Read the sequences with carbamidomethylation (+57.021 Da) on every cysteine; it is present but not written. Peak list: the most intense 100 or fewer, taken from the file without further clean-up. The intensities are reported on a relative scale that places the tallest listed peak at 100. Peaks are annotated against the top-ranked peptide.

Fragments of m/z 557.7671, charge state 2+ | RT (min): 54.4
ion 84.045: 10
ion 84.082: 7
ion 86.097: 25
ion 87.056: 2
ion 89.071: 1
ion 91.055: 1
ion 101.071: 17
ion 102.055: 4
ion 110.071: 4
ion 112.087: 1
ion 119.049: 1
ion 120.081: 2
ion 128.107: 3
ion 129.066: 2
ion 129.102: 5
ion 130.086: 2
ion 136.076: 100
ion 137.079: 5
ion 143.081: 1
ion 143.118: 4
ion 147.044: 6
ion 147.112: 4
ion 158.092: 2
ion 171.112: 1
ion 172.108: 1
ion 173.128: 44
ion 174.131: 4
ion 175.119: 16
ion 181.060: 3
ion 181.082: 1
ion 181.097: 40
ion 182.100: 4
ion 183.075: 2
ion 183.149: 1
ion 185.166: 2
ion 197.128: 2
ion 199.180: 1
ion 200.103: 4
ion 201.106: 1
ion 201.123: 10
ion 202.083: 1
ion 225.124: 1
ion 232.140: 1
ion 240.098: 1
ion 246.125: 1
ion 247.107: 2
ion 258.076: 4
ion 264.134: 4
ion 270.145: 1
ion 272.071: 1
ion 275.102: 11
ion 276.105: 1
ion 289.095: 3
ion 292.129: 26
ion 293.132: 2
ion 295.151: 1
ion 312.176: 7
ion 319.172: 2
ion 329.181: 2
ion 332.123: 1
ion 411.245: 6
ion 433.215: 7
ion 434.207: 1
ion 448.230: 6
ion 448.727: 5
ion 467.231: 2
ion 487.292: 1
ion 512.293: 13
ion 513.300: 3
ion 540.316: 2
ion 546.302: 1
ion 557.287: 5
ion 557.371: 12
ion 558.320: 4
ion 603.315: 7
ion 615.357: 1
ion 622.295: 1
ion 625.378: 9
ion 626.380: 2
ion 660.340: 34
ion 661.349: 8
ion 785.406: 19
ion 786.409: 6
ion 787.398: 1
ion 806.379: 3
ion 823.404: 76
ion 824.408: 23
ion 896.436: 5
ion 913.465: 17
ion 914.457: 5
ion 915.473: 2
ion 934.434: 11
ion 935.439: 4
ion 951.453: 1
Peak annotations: y1 +R 175.119; y2 +G 232.140; y3 +S 319.172; y4 +N 433.215; y5 +L 546.302; y6 +G 603.315; y7 +G 660.340; y8 +Y 823.404; y9 +Q 951.453; b2 +YQ 292.129; y1-NH3 158.092; y8-NH3 806.379; y9-NH3 934.434; y9-H2O^2 467.231; b2-NH3 275.102; a2 264.134; GL-CO internal 143.118; GL internal 171.112; NS internal 202.083; immonium Q-NH3 84.045; immonium L/I 86.097; immonium N 87.056; immonium Q 101.071; immonium R-NH3 112.087; immonium Y 136.076; immonium Y M+1 137.079; b2-NH3 M+1 276.105; b2 M+1 293.132; y7 M+1 661.349; y8 M+1 824.408; y9-NH3 M+1 935.439
ID: YQYGGLNSGR
P(correct): 99%
PTMs: none
Formula: C48H71N15O16
Theoretical neutral mass: 1113.5203 Da
Precursor error: -0.6 ppm
Share of listed intensity explained: 56%
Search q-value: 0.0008
From protein: Serine/threonine-protein phosphatase PP1-beta catalytic subunit (Ppp1cb, P62141)
Taxon: Mus musculus
Neutral mass: 1113.520 Da
Order taken from the database: none

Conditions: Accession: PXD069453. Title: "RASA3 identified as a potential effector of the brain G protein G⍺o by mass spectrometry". Taxon: Mus musculus. Experimental condition: material: whole brain lysate immunoprecipitate; treatment: control IgG IP; extract: gel plug in-gel tryptic digest. Proteins were digested with trypsin. Source instrument: Q Exactive Plus.